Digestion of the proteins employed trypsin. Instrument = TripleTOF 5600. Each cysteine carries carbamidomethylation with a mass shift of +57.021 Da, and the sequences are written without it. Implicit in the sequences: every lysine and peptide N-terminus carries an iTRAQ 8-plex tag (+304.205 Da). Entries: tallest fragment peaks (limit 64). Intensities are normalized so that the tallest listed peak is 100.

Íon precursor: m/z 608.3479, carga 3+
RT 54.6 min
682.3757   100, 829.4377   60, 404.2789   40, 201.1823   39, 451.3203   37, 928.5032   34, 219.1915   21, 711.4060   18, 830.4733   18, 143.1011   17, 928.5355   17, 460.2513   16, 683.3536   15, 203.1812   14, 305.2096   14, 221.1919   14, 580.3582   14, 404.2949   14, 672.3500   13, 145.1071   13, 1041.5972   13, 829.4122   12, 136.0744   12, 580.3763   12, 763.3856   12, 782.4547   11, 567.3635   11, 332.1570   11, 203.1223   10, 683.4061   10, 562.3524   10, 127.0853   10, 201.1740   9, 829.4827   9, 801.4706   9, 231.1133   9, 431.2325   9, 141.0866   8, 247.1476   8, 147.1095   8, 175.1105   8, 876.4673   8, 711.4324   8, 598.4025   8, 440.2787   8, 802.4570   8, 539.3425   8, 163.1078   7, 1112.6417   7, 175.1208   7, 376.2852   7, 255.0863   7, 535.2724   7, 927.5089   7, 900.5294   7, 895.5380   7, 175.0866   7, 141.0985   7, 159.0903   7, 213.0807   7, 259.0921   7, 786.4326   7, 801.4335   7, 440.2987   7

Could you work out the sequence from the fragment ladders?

Since the precursor at m/z 608.3479 has charge 3+, its neutral mass is 1822.022 Da.

y series | from C-terminus | start H2O + H+ (19.018):
y1 451.3203: +432.3025 = K(+304.21)
y2 580.3582: +129.0379 = E
y3 711.4060: +131.0478 = M
y5 895.5380: +184.1320 = possibly A + L/I (order not shown)
MH+ exceeds the last y ion by 927.49, corresponding to a gap that this step does not resolve

In the b series, reading runs from the N-terminus and begins at a proton (1.007):
b1 404.2789: +403.2716 = V with the terminal +304.21
b3 682.3757: +278.0968 = possibly D + Y, or F + M (order not shown)
b4 829.4377: +147.0620 = F
b5 928.5032: +99.0655 = V
b6 1041.5972: +113.0940 = L/I
b7 1112.6417: +71.0445 = A
Taking water and the last b ion from MH+ leaves 692.38 = a gap that this step does not resolve

From these steps alone: V[278.0968]FVLAMEK. Read L as L or I.

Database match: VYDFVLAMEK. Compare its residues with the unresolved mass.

- YD: calculated 278.090, observed 278.0968
Whole peptide: calculated 1822.016 Da, measured 1822.022.

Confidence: 0.99
Annotation:
- 136.0744: immonium Y
- 247.1476: int. FV
- 376.2852: a1
- 404.2789: b1
- 451.3203: y1
- 539.3425: a2
- 562.3524: y2-H2O
- 580.3582: y2
- 682.3757: b3
- 711.4060: y3
- 829.4377: b4
- 895.5380: y5
- 928.5032: b5
- 1041.5972: b6
- 1112.6417: b7